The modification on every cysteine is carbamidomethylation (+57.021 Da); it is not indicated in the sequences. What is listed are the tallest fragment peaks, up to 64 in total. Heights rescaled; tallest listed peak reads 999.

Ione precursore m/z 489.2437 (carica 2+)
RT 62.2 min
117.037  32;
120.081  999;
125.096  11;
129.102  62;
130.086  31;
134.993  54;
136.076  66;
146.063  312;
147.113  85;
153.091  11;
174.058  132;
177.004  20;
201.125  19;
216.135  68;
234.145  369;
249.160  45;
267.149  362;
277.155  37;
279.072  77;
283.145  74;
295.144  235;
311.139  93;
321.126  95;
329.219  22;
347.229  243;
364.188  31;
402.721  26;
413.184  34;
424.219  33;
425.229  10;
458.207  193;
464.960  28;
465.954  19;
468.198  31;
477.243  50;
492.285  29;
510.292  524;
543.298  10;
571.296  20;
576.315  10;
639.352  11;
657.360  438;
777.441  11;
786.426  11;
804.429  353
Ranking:
1. [+42.0106]-MFFYLSK - 99%
Modified residues: acetylation on the N-terminus
Calculated monoisotopic mass: 976.4728 Da
Matched intensity: 92%
Bonds covered: 6 of 6
Peak labels:
ion	m/z
immonium F	120.081
y1-H2O	129.102
y1-NH3	130.086
immonium Y	136.076
a1	146.063
y1	147.113
b1	174.058
internal LS	201.125
y2-H2O	216.135
y2	234.145
internal YL-CO	249.160
internal FF-CO	267.149
internal YL	277.155
internal FY-CO	283.145
internal FF	295.144
internal FY	311.139
b2	321.126
y3-H2O	329.219
y3	347.229
internal YLS	364.188
y6++	402.721
internal FFY	458.207
b3	468.198
y4-H2O	492.285
y4	510.292
internal FFYL	571.296
y5-H2O	639.352
y5	657.360
y6-H2O	786.426
y6	804.429

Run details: The sample derives from Homo sapiens. Digested with trypsin. Peptides were fragmented with HCD.